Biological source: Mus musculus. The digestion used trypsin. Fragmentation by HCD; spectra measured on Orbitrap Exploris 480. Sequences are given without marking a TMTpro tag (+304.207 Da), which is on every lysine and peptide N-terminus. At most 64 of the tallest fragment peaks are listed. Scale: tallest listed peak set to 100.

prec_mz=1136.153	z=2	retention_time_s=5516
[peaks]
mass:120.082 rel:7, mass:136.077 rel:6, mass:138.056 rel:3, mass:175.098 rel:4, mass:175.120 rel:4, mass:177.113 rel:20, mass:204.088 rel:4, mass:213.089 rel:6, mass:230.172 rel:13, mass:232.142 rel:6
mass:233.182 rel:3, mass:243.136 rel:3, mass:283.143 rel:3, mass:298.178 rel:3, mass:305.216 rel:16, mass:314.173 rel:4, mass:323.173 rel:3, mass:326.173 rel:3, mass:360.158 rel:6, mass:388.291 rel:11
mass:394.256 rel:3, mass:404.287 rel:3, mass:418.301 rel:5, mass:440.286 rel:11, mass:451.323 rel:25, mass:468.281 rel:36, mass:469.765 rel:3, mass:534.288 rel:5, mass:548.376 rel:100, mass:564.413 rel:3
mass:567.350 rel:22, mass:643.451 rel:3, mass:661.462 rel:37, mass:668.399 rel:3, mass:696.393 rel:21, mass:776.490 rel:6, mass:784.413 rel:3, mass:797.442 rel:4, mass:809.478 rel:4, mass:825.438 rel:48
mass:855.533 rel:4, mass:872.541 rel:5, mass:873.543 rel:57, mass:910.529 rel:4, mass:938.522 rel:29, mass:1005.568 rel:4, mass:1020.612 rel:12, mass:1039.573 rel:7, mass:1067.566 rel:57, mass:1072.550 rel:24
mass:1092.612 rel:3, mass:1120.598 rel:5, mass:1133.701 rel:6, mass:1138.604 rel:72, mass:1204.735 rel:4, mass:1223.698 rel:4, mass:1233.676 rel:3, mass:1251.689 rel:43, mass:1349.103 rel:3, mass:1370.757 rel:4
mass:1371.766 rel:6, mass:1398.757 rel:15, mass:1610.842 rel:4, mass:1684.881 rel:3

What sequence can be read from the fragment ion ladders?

At charge 2+, a precursor m/z of 1136.153 gives a neutral mass of 2270.291 Da.

y series, read from the C-terminus, beginning at water plus a proton (19.018):
y1 451.323: +432.305 = K(+304.21)
y2 548.376: +97.053 = P
y3 661.462: +113.086 = L/I
y4 776.490: +115.028 = D
y5 873.543: +97.053 = P
y6 1020.612: +147.069 = F
y7 1133.701: +113.089 = L/I
y8 1204.735: +71.034 = A
The gap from the last y ion to the whole peptide (MH+) is 1066.56, which corresponds to an unassigned stretch

b-ion series, N-terminus onward, starting at 1.007 (a proton):
b1 468.281: +467.274 = Y with the terminal +304.21
b2 567.350: +99.069 = V
b3 696.393: +129.043 = E
b4 825.438: +129.045 = E
b5 938.522: +113.084 = L/I
b6 1067.566: +129.044 = E
b7 1138.604: +71.038 = A
b8 1251.689: +113.085 = L/I
b9 1398.757: +147.068 = F
b11 1610.842: +212.085 = a gap that may be D + P (this step gives no order)
Mass difference, last b ion to MH+ minus H2O: 642.45 = an unassigned stretch

The spectrum is assigned to YVEELEALFPDLPK, calculated mass 2270.270 Da. Caveat: nothing in these steps tells L from I.

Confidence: secure, 99%
Identified fragments: 120.08 [Imm-F], 136.08 [Imm-Y], 213.09 [int. PD], 243.14 [int. EL], 305.22 [tag ion], 314.17 [int. LEA], 326.17 [int. PDL], 360.16 [int. FPD], 440.29 [a1], 451.32 [y1], 468.28 [b1], 548.38 [y2], 567.35 [b2], 643.45 [y3-18], 661.46 [y3], 668.40 [a3], 696.39 [b3], 776.49 [y4], 797.44 [a4], 825.44 [b4], 855.53 [y5-18], 873.54 [y5], 910.53 [a5], 938.52 [b5], 1020.61 [y6], 1039.57 [a6], 1067.57 [b6], 1120.60 [b7-18], 1133.70 [y7], 1138.60 [b7], 1204.74 [y8], 1223.70 [a8], 1233.68 [b8-18], 1251.69 [b8], 1370.76 [a9], 1371.77 [a9 iso1], 1398.76 [b9], 1610.84 [b11]